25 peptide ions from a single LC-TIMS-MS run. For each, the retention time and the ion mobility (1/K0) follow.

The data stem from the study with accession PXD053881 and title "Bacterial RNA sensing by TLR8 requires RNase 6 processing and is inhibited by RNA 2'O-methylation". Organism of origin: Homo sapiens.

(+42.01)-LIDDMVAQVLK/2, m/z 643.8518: 90.1 min, 1/K0 0.941
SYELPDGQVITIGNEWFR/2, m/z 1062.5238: 87.2 min, 1/K0 1.169
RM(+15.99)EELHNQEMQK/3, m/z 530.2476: 6.1 min, 1/K0 0.836
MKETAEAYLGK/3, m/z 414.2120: 19.3 min, 1/K0 0.760
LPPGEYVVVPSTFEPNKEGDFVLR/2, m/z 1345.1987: 78.7 min, 1/K0 1.357
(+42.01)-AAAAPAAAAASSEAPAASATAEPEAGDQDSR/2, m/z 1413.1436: 52.5 min, 1/K0 1.479
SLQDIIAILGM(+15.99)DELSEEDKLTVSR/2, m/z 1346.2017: 91.4 min, 1/K0 1.457
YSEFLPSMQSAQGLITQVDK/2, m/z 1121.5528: 83.9 min, 1/K0 1.229
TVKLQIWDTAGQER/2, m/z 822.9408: 68.3 min, 1/K0 1.042
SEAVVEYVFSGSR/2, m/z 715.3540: 64.2 min, 1/K0 0.948
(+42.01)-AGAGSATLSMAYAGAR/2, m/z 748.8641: 46.2 min, 1/K0 1.076
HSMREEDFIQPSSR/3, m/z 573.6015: 21.1 min, 1/K0 0.824
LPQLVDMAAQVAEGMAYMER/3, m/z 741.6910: 95.1 min, 1/K0 0.993
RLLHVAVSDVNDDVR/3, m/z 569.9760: 33.8 min, 1/K0 0.853
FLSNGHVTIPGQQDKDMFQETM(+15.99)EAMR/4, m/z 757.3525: 65.4 min, 1/K0 0.855
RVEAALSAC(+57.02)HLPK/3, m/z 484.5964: 21.3 min, 1/K0 0.829
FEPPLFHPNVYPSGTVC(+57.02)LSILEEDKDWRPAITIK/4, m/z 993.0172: 85.7 min, 1/K0 1.163
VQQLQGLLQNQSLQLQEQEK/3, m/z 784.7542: 69.7 min, 1/K0 0.941
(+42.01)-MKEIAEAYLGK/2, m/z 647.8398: 56.1 min, 1/K0 0.943
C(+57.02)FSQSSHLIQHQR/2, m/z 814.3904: 10.7 min, 1/K0 1.091
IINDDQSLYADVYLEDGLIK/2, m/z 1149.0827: 84.0 min, 1/K0 1.285
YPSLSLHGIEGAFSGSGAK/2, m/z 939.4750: 71.5 min, 1/K0 1.121
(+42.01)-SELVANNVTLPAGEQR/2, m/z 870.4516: 57.9 min, 1/K0 1.053
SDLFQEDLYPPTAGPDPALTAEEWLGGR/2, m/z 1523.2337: 91.4 min, 1/K0 1.466
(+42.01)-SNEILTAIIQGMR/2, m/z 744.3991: 92.4 min, 1/K0 0.995